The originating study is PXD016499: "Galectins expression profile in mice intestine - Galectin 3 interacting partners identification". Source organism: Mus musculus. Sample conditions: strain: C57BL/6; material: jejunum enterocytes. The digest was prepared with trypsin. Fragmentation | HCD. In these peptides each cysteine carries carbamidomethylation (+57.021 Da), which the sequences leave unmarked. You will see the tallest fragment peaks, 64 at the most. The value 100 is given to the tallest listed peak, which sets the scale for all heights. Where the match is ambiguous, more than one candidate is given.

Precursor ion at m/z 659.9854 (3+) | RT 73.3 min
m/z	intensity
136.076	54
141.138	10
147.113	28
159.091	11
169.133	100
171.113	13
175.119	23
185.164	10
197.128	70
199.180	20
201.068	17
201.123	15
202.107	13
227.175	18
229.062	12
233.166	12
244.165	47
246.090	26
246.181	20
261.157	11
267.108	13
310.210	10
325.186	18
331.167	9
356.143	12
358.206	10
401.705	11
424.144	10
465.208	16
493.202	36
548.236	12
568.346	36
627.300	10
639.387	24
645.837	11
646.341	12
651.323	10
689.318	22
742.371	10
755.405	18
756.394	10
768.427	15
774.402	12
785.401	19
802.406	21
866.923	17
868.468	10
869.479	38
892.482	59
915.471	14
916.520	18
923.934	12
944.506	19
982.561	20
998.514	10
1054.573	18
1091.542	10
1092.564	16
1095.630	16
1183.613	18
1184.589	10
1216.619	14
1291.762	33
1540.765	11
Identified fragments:
147.113,y1
246.181,y2
627.300,y5
755.405,y6
1054.573,y8
1183.613,y9
785.401,y13 2+
866.923,y14 2+
246.090,b2
229.062,b2-NH3
136.076,immonium Y
159.091,immonium W
Ranking:
  MNYSDAIEWLKEHDVK: 0.99
Modifications: none | Elemental formula: C88H132N22O28S | Calculated monoisotopic mass: 1976.9302 Da | Error: +2.1 ppm | Explained intensity: 20% | Bond coverage: 8 of 15 | From protein: Asparagine--tRNA ligase, cytoplasmic (Nars1, Q8BP47) | Location: 402-417 | Organism: Mus musculus | Order not fixed by the main ion series: M1-N2, S4-I7, W9-L10, E12-D14